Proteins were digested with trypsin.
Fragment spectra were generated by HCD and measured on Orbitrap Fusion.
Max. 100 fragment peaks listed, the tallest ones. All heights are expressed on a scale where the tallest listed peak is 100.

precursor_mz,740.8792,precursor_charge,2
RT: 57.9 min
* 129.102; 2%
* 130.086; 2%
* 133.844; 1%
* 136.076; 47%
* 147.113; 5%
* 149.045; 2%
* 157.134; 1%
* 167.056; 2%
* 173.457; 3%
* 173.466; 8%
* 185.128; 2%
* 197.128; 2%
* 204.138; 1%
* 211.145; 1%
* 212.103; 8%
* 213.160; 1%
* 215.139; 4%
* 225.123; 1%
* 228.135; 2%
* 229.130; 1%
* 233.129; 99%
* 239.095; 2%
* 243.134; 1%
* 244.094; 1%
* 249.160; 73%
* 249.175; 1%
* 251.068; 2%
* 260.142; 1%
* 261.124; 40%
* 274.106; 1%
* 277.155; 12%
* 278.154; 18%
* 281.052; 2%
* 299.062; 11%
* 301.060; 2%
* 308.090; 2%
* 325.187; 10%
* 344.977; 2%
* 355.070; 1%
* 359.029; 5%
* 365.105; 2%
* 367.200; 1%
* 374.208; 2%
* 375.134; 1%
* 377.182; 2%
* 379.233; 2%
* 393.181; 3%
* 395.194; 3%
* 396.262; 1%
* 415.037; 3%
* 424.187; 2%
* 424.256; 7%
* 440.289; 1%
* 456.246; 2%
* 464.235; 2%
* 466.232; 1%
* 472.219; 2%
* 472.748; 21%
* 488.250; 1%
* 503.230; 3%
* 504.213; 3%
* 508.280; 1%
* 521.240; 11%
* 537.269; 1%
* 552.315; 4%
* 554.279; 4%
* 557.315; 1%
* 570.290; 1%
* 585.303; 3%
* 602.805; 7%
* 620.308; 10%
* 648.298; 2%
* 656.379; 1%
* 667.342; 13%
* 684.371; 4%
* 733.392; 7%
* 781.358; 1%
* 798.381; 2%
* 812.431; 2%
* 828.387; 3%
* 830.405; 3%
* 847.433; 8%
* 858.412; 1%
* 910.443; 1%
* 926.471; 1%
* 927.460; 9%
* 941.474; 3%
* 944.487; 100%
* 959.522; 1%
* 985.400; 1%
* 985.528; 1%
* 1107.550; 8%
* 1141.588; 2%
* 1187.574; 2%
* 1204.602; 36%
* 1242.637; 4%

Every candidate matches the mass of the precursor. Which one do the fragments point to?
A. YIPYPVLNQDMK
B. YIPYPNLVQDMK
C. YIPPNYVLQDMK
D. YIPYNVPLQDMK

B (YIPYPNLVQDMK).

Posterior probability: 99%
Fragment ions:
mz,ion
129.102,y1-H2O
130.086,y1-NH3
136.076,immonium Y
147.113,y1
211.145,internal IP
212.103,internal PN
213.160,internal LV
228.135,internal NL
244.094,internal QD
249.160,a2
260.142,y2-H2O
261.124,y2-NH3
277.155,b2
278.154,y2
325.187,internal PNL
367.200,y6++
374.208,b3
375.134,internal QDM
393.181,y3
424.256,internal PNLV
456.246,internal LVQD
464.235,y8-NH3++
472.219,internal PYPN
472.748,y8++
488.250,internal YPNL
503.230,y4-H2O
504.213,y4-NH3
521.240,y4
537.269,b4
552.315,internal PNLVQ
554.279,y9++
585.303,internal PYPNL
602.805,y10++
620.308,y5
667.342,internal PNLVQD
684.371,internal PYPNLV
733.392,y6
830.405,y7-NH3
847.433,y7
926.471,y8-H2O
927.460,y8-NH3
944.487,y8
1107.550,y9
1187.574,y10-NH3
1204.602,y10